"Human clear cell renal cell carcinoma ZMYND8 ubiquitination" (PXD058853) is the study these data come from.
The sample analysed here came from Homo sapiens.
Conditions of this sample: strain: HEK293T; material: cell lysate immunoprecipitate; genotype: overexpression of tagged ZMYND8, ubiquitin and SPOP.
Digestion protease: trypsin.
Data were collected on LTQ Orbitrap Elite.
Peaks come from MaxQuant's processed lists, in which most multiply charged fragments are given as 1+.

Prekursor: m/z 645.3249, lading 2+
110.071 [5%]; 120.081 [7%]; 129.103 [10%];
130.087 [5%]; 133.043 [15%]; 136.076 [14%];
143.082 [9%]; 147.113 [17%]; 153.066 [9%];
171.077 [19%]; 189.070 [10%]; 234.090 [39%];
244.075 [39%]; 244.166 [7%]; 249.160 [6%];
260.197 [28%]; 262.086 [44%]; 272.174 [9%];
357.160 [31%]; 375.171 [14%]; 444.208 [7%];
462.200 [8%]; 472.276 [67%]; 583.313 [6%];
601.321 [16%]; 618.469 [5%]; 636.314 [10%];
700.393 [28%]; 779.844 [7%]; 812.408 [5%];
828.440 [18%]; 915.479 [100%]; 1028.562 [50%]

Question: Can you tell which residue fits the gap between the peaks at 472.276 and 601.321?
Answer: The distance between the peaks is 129.045, which fits the residue mass of glutamate (E), 129.043.

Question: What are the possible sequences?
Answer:
1. C(+57.02)TISQVEPDIK | 0.99

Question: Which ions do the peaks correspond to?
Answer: {"y1 +K": 147.11, "y2 +I": 260.20, "y4 +PD": 472.28, "y5 +E": 601.32, "y6 +V": 700.39, "y7 +Q": 828.44, "y8 +S": 915.48, "y9 +I": 1028.56, "b2 +C(+57.02)T": 262.09, "b3 +I": 375.17, "b4 +S": 462.20, "y1-H2O": 129.10, "y1-NH3": 130.09, "y5-H2O": 583.31, "b2-H2O": 244.08, "b3-H2O": 357.16, "a1": 133.04, "a2": 234.09, "prec-H2O++": 636.31, "internal-SQVE": 444.21}

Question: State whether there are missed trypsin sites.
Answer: Missed cleavages: none.

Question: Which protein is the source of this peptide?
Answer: ATP-dependent RNA helicase DDX1 (DDX1, Q92499), residues 668 to 678.

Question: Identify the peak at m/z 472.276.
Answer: At m/z 472.276: y4, corresponding to the last 4 residues (PDIK), charge 1+.